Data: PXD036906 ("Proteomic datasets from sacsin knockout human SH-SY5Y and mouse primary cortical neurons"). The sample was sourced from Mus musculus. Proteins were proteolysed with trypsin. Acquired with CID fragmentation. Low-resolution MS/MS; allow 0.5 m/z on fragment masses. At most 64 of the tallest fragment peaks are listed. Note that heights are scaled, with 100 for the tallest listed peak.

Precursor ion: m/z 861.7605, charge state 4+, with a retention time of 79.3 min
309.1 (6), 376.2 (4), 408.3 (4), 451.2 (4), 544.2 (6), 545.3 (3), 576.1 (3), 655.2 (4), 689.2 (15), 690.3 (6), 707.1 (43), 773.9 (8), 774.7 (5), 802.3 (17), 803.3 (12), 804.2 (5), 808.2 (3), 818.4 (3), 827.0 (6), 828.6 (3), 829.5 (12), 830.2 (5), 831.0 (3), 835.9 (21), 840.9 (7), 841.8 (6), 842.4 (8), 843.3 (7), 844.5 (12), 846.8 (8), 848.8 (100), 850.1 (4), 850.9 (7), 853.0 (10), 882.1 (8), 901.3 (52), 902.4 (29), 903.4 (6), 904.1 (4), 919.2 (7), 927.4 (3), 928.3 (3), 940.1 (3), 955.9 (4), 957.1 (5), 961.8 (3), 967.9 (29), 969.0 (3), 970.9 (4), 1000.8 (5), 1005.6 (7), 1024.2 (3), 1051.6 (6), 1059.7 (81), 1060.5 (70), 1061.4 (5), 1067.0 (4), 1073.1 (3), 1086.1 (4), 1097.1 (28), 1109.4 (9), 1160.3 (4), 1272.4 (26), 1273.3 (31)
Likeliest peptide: [TMT6plex]-MSQLLVPGATVPSPLRPWGPQTK[TMT6plex]PAK[TMT6plex] (90%)
Modifications: a TMT 6/10/11-plex tag on the N-terminus, a TMT 6/10/11-plex tag on K23 and a TMT 6/10/11-plex tag on K26; Chemical formula: C150[13C]12H266N37[15N]3O39S; Error: +1.0 ppm; Explained intensity: 47%; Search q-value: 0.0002; Protein: Synapsin-3 (Syn3, Q8JZP2); Organism: Mus musculus; Measured neutral mass: 3443.013 Da
Matched peaks:
- 848.8: y20 3+
- 1059.7: y15 2+
- 901.3: b6 or y4
- 707.1: y15 3+
- 967.9: y13 2+
- 1272.4: y20 2+ or b22 2+
- 802.3: b5
- 689.2: b4
- 690.3: b4 13C
- 544.2: y3
- 376.2: y1
- 576.1: b3
- 545.3: y3 13C